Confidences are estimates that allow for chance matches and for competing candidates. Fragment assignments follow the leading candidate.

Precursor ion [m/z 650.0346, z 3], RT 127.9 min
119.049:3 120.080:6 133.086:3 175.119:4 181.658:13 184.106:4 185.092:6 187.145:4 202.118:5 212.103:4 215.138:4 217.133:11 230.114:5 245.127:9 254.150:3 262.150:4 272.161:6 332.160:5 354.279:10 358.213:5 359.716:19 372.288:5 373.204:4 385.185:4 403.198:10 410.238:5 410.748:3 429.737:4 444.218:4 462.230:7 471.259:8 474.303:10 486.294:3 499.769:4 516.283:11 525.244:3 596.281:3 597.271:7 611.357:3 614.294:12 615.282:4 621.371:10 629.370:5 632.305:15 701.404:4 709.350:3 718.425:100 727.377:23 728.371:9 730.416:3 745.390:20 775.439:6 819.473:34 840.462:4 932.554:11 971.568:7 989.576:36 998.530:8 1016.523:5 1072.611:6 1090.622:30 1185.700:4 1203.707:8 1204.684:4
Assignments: 120.080 = immonium F | 175.119 = y1 | 187.145 = int. IT-CO | 202.118 = a2 | 212.103 = b2-H2O | 215.138 = int. IT | 230.114 = b2 | 245.127 = y2-NH3 | 254.150 = int. SAI-H2O | 262.150 = y2 | 272.161 = int. SAI | 332.160 = int. PFS | 358.213 = int. PFL | 359.716 = y6^2 | 373.204 = int. TGLT | 403.198 = int. PFSA | 410.238 = y7^2 | 474.303 = y4 | 516.283 = int. PFSAI | 614.294 = b6-H2O | 615.282 = b6-NH3 | 621.371 = y5 | 632.305 = b6 | 701.404 = y6-NH3 | 718.425 = y6 | 727.377 = b7-H2O | 745.390 = b7 | 819.473 = y7 | 840.462 = b8-H2O | 932.554 = y8 | 971.568 = y9-H2O | 989.576 = y9 | 998.530 = b10-H2O | 1072.611 = y10-H2O | 1090.622 = y10 | 1185.700 = y11-H2O | 1203.707 = y11
Likeliest peptide: QTPFSAIITGLTPFLVSR (firm, 99%)
Modified residues: none
Calculated mass: 1947.0829 Da
Precursor error: -0.5 ppm
Intensity explained: 76%
Cleavages seen: 12 of 17
Source protein: Pup deamidase/depupylase (dop, P9WNU9)
Protein positions: 164-181
Precursor neutral mass: 1947.082 Da
Stretches of unproven order: Q1-T2, P3-A6, L15-V16

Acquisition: The sample was taken from Mycobacterium tuberculosis H37Rv. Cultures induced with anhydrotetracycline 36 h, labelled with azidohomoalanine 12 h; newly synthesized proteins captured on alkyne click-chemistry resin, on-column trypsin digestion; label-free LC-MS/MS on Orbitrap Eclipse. enzyme=trypsin. Acquisition instrument: Orbitrap Eclipse.